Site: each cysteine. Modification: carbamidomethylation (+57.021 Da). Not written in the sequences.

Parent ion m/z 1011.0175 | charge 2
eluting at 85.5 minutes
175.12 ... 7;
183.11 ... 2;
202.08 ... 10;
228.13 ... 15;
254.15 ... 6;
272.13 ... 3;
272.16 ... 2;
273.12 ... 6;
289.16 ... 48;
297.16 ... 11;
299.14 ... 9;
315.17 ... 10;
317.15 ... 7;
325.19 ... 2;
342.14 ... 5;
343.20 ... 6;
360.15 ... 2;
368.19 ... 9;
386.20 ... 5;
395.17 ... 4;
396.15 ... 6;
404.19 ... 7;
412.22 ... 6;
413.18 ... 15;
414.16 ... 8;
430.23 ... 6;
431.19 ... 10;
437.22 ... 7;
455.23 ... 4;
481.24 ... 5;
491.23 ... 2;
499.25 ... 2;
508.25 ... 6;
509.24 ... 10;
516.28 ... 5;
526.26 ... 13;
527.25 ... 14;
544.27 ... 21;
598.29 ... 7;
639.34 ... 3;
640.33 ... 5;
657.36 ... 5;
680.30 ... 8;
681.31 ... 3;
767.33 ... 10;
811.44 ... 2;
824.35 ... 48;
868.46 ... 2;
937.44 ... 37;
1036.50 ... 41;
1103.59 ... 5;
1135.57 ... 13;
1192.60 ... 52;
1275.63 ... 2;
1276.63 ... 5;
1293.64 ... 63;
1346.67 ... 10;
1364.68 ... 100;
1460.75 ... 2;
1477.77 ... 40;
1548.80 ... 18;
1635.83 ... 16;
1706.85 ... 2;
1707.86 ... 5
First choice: INSASAIATGVVLGSFEDNR
Est. probability: 0.99
Mods: none
Elemental formula: C86H141N25O31
Theoretical neutral mass: 2020.0225 Da
Interpreted peaks:
175.12 ... 7 y(1);
183.11 ... 2 none;
202.08 ... 10 internal-NS;
228.13 ... 15 b(2);
254.15 ... 6 internal-SAI-H2O;
272.13 ... 3 y(2)-NH3;
272.16 ... 2 internal-SAI;
273.12 ... 6 internal-NSA;
289.16 ... 48 y(2);
297.16 ... 11 b(3)-H2O;
299.14 ... 9 none;
315.17 ... 10 b(3);
317.15 ... 7 internal-SASA;
325.19 ... 2 none;
342.14 ... 5 none;
343.20 ... 6 internal-ASAI;
360.15 ... 2 internal-NSAS;
368.19 ... 9 b(4)-H2O;
386.20 ... 5 b(4);
395.17 ... 4 none;
396.15 ... 6 none;
404.19 ... 7 y(3);
412.22 ... 6 none;
413.18 ... 15 none;
414.16 ... 8 none;
430.23 ... 6 none;
431.19 ... 10 none;
437.22 ... 7 none;
455.23 ... 4 b(5)-H2O;
481.24 ... 5 none;
491.23 ... 2 none;
499.25 ... 2 none;
508.25 ... 6 none;
509.24 ... 10 none;
516.28 ... 5 a(6);
526.26 ... 13 b(6)-H2O;
527.25 ... 14 b(6)-NH3;
544.27 ... 21 b(6);
598.29 ... 7 none;
639.34 ... 3 none;
640.33 ... 5 b(7)-NH3;
657.36 ... 5 b(7);
680.30 ... 8 y(5);
681.31 ... 3 none;
767.33 ... 10 y(6);
811.44 ... 2 b(9)-H2O;
824.35 ... 48 y(7);
868.46 ... 2 b(10)-H2O;
937.44 ... 37 y(8);
1036.50 ... 41 y(9);
1103.59 ... 5 none;
1135.57 ... 13 y(10);
1192.60 ... 52 y(11);
1275.63 ... 2 y(12)-H2O;
1276.63 ... 5 none;
1293.64 ... 63 y(12);
1346.67 ... 10 y(13)-H2O;
1364.68 ... 100 y(13);
1460.75 ... 2 y(14)-NH3;
1477.77 ... 40 y(14);
1548.80 ... 18 y(15);
1635.83 ... 16 y(16);
1706.85 ... 2 none;
1707.86 ... 5 none

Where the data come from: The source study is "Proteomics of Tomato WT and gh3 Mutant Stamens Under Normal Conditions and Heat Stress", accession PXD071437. Origin (species): Solanum lycopersicum. Experimental condition: strain: Micro-Tom; material: stamens from 10 mm floral buds. Protein digestion was performed with trypsin. The instrument was Q Exactive.